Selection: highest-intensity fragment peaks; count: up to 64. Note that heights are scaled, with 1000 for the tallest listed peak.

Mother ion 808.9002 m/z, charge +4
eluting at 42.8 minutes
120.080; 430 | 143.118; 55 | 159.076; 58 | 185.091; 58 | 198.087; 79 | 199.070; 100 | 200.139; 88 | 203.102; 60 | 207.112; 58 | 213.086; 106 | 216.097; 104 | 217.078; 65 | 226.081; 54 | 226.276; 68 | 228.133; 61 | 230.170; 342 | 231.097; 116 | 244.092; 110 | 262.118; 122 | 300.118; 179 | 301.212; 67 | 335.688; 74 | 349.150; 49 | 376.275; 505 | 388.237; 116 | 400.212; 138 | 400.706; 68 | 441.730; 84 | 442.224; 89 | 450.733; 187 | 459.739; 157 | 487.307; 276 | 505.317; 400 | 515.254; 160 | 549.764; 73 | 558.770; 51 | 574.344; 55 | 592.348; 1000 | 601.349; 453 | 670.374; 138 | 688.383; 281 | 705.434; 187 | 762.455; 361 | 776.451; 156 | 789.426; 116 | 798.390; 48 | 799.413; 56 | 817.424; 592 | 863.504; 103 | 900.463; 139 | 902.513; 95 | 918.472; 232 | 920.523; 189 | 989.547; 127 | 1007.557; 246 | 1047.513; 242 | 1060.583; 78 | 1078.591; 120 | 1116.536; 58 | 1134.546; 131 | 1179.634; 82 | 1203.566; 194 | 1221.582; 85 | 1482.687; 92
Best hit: (tmt)-ASVNSETESSFNINENTTASGTGLSEK(tmt) (prob. 99%)
Chemical formula: C128[13C]8H220N34[15N]2O54
Calculated mass: 3231.5785 Da
Precursor mass error: -2.1 ppm
Matched intensity: 82%
Protein: mRNA cap guanine-N(7) methyltransferase (RNMT, O43148)
Protein positions: 20-46
Species: Homo sapiens
Peak identities: 376.275: y1, 505.317: y2, 592.348: y3, 705.434: y4, 762.455: y5, 863.504: y6, 920.523: y7, 1007.557: y8, 1078.591: y9, 1179.634: y10, 388.237: b2, 487.307: b3, 601.349: b4, 688.383: b5, 817.424: b6, 918.472: b7, 1047.513: b8, 1134.546: b9, 1221.582: b10, 1482.687: b12, 574.344: y3-18, 902.513: y7-18, 989.547: y8-18, 1060.583: y9-18, 670.374: b5-18, 799.413: b6-18, 900.463: b7-18, 1116.536: b9-18, 1203.566: b10-18, 789.426: a6, 159.076: int AS, 185.091: int TT-18, 198.087: int NT-18, 200.139: int NI-28, 203.102: int TT, 213.086: int ET-18, 216.097: int NT, 226.081: int NE-18, 228.133: int NI, 231.097: int ET, 244.092: int NE, 262.118: int FN, 349.150: int SFN, 120.080: immonium F, 230.170: intact tag

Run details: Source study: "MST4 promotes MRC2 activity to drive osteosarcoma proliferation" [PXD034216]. Source organism: Homo sapiens. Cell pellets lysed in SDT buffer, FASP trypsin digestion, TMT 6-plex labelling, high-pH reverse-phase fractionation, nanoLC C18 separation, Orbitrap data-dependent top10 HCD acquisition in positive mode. The digesting enzyme was trypsin. The peptide ions were fragmented by HCD; the mass spectrometer was Orbitrap Fusion.